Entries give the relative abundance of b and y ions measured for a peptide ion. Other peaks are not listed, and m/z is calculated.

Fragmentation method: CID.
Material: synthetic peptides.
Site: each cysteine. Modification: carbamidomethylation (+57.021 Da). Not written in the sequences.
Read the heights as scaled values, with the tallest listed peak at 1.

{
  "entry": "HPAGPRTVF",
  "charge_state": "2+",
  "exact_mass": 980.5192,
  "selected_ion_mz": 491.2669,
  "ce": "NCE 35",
  "mzs": [844.468, 816.448, 747.415, 717.379, 676.378, 619.356, 616.331, 522.303, 460.230, 422.737, 408.727, 374.211, 366.202, 363.178, 359.193, 338.692, 310.182, 308.669, 306.156, 265.155, 235.119, 230.619, 182.092, 166.086],
  "intensities": [0.21, 0.01, 0.53, 0.01, 0.37, 0.03, 0.01, 0.01, 0.01, 1.00, 0.11, 0.01, 0.01, 0.01, 0.01, 0.01, 0.01, 0.01, 0.01, 0.01, 0.47, 0.01, 0.01, 0.03],
  "annotation": ["y8", "b8", "y7", "b7", "y6", "y5", "b6", "y4", "b5", "y8^2", "b8^2", "y7^2", "y3", "b4", "b7^2", "y6^2", "y5^2", "b6^2", "b3", "y2", "b2", "b5^2", "b4^2", "y1"]
}

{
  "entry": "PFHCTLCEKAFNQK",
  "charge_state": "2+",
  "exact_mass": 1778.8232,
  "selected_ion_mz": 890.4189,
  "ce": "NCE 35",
  "mzs": [1633.725, 1535.709, 1505.666, 1398.650, 1391.624, 1244.555, 1238.620, 1173.518, 1137.572, 1045.423, 1024.488, 916.380, 864.457, 841.893, 817.366, 768.358, 756.350, 753.337, 735.415, 699.829, 696.315, 643.266, 622.781, 607.320, 587.263, 569.290, 542.218, 536.283, 523.215, 458.694, 389.214, 382.187, 275.171],
  "intensities": [0.01, 0.01, 0.07, 0.20, 0.13, 0.08, 0.19, 0.15, 0.12, 0.18, 0.19, 0.07, 0.12, 0.16, 0.35, 1.00, 0.15, 0.07, 0.16, 0.11, 0.02, 0.06, 0.03, 0.19, 0.01, 0.01, 0.05, 0.12, 0.01, 0.01, 0.08, 0.08, 0.01],
  "annotation": ["b13", "y12", "b12", "y11", "b11", "b10", "y10", "b9", "y9", "b8", "y8", "b7", "y7", "y13^2", "b13^2", "y12^2", "b6", "b12^2", "y6", "y11^2", "b11^2", "b5", "b10^2", "y5", "b9^2", "y9^2", "b4", "y4", "b8^2", "b7^2", "y3", "b3", "y2"]
}

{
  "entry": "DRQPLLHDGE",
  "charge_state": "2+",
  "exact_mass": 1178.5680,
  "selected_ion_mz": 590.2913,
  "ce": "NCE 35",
  "mzs": [1032.522, 975.501, 908.447, 860.474, 780.389, 723.415, 683.336, 610.331, 570.252, 532.778, 516.765, 497.247, 488.254, 457.168, 430.741, 400.194, 390.698, 362.211, 342.172, 320.109, 305.669, 272.135, 205.082],
  "intensities": [0.01, 0.01, 0.01, 0.17, 0.16, 1.00, 0.02, 0.31, 0.20, 0.78, 0.23, 0.02, 0.61, 0.46, 0.48, 0.11, 0.01, 0.01, 0.01, 0.03, 0.01, 0.07, 0.01],
  "annotation": ["b9", "b8", "y8", "b7", "y7", "b6", "y6", "b5", "y5", "y9^2", "b9^2", "b4", "b8^2", "y4", "b7^2", "b3", "y7^2", "b6^2", "y6^2", "y3", "b5^2", "b2", "y2"]
}

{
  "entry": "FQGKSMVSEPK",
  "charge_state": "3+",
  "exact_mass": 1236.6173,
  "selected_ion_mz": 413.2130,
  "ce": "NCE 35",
  "mzs": [994.466, 865.424, 778.392, 777.381, 690.349, 679.323, 559.309, 548.283, 545.782, 497.737, 481.752, 461.251, 460.240, 453.242, 433.215, 389.699, 389.194, 373.208, 345.678, 340.165, 333.156, 280.158, 276.134, 274.645, 244.166, 231.129, 230.624, 187.108, 147.113],
  "intensities": [0.01, 0.01, 0.05, 0.04, 0.02, 0.06, 0.14, 0.01, 0.26, 0.16, 1.00, 0.11, 0.27, 0.02, 0.02, 0.11, 0.04, 0.01, 0.01, 0.04, 0.04, 0.03, 0.29, 0.01, 0.36, 0.02, 0.02, 0.01, 0.01],
  "annotation": ["b9", "b8", "b7", "y7", "y6", "b6", "y5", "b5", "y10^2", "b9^2", "y9^2", "b4", "y4", "y8^2", "b8^2", "b7^2", "y7^2", "y3", "y6^2", "b6^2", "b3", "y5^2", "b2", "b5^2", "y2", "b4^2", "y4^2", "y3^2", "y1"]
}

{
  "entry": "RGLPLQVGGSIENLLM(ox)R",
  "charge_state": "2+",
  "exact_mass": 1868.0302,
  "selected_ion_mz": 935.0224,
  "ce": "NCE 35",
  "mzs": [1712.936, 1694.926, 1655.915, 1547.890, 1542.831, 1434.806, 1332.694, 1321.722, 1207.679, 1204.635, 1105.567, 1078.637, 1048.546, 991.524, 965.553, 878.521, 828.461, 821.499, 791.408, 774.449, 771.919, 764.478, 723.393, 717.907, 665.409, 662.365, 661.365, 604.343, 553.287, 539.822, 537.351, 524.776, 496.266, 483.280, 435.238, 424.267, 327.214, 322.154],
  "intensities": [0.10, 0.15, 0.03, 0.18, 0.04, 0.11, 0.04, 0.14, 1.00, 0.09, 0.09, 0.15, 0.08, 0.04, 0.08, 0.18, 0.05, 0.15, 0.12, 0.08, 0.10, 0.28, 0.03, 0.15, 0.13, 0.54, 0.11, 0.01, 0.04, 0.06, 0.07, 0.03, 0.02, 0.02, 0.03, 0.03, 0.09, 0.01],
  "annotation": ["y16", "b16", "y15", "b15", "y14", "b14", "y12", "b13", "b12", "y11", "y10", "b11", "y9", "y8", "b10", "b9", "y15^2", "b8", "y6", "b15^2", "y14^2", "b7", "y13^2", "b14^2", "b6", "y5", "b13^2", "b12^2", "y10^2", "b11^2", "b5", "y9^2", "y8^2", "b10^2", "y3", "b4", "b3", "y2"]
}